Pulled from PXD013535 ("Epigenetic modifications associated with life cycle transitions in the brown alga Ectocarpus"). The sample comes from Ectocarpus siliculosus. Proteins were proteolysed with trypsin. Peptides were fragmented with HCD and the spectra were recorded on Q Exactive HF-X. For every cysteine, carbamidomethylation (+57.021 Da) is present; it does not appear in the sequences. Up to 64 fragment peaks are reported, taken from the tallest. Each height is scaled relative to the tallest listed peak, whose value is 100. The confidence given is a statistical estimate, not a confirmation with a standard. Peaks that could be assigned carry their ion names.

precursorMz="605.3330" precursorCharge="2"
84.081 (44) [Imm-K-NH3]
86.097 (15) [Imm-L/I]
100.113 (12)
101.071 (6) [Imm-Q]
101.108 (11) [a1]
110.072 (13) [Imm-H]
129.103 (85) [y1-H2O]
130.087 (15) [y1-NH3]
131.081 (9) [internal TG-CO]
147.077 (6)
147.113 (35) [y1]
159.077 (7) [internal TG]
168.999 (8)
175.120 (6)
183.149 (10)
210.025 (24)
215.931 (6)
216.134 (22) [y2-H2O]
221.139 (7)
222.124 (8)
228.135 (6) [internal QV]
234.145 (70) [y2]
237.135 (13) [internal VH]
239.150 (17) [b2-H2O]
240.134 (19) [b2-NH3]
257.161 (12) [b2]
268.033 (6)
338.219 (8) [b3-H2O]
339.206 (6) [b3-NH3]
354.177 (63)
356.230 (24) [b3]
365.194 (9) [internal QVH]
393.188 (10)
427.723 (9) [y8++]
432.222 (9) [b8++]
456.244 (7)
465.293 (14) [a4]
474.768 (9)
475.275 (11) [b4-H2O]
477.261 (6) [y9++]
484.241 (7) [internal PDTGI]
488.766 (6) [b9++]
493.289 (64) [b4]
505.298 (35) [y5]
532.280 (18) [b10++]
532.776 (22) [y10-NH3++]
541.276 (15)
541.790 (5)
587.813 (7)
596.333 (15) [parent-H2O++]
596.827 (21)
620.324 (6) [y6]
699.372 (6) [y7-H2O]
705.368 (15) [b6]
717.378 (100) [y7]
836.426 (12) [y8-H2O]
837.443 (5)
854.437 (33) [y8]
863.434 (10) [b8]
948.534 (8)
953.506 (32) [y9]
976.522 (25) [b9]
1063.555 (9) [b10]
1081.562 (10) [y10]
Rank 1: KQVHPDTGISK, 99%
Modified residues: none; Formula: C52H88N16O17; Monoisotopic mass: 1208.6513 Da; Intensity explained: 79%; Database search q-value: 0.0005; From protein: Histone H2B (Esi_0037_0094, D7FWI8); Taxon: Ectocarpus siliculosus; Neutral mass: 1208.651 Da; Cleavage: one end was not made by the enzyme; Residues whose order the peaks leave open: T7-G8